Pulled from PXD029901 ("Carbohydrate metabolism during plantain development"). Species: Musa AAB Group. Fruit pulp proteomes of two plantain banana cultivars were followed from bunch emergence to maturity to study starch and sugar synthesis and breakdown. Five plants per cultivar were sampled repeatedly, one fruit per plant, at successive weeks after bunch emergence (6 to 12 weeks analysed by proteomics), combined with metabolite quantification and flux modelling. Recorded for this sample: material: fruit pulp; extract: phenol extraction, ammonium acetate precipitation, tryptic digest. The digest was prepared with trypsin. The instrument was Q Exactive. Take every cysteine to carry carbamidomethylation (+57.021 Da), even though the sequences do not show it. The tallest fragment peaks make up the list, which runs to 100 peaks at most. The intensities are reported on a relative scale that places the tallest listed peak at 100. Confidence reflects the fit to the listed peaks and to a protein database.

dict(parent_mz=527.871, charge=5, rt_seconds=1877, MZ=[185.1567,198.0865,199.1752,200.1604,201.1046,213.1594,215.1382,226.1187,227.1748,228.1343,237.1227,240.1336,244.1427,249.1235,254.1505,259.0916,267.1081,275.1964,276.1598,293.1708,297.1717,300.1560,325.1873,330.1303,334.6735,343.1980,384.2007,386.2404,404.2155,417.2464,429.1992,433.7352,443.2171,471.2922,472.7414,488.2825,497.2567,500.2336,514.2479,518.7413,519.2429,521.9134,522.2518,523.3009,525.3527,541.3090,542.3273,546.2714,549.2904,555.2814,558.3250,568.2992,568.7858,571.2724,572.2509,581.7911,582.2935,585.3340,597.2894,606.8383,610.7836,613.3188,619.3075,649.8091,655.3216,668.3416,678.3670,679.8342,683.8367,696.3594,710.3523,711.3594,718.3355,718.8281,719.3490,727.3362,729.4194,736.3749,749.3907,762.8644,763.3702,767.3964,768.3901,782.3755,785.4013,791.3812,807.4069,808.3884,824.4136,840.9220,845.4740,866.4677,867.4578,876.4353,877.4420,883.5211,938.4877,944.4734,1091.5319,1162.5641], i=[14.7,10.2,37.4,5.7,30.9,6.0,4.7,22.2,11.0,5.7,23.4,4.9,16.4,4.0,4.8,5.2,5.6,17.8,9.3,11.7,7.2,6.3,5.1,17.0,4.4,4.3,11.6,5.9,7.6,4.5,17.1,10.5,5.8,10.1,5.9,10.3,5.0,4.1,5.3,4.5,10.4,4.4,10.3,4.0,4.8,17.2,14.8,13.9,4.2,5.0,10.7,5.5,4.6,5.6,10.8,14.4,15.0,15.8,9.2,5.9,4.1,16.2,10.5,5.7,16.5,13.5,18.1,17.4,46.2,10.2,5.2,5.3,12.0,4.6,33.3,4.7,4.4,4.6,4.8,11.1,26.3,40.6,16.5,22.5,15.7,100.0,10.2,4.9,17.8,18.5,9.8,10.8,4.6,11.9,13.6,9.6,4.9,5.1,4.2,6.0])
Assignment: VAEEIAATVAVGSAGFAFHEHHEKK - 99%
Mods: none | Share of listed intensity explained: 45% | Cleavages seen: 17 of 24 | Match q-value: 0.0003 | Order taken from the database: V1-E3, I5-A6, A7-T8, H22-K25
Labelled peaks:
  228.1343 internal-AVG
  259.0916 internal-EE
  267.1081 internal-HE
  300.1560 b3
  330.1303 internal-AEE
  343.1980 internal-AATV
  386.2404 y3-H2O
  404.2155 y6++
  429.1992 b4
  472.7414 y7++
  523.3009 y4-H2O
  541.3090 y4
  546.2714 y8++
  581.7911 y9++
  582.2935 y9++ isotope
  613.3188 b6
  655.3216 y10++
  678.3670 y5
  683.8367 y11++
  710.3523 y12-H2O++
  719.3490 y12++
  736.3749 y21+++
  762.8644 y13++
  767.3964 b8-H2O
  782.3755 y14-H2O++
  785.4013 b8
  791.3812 y14++
  807.4069 y6
  840.9220 y15++
  866.4677 b9-H2O
  876.4353 y16++
  944.4734 y7
  1091.5319 y8
  1162.5641 y9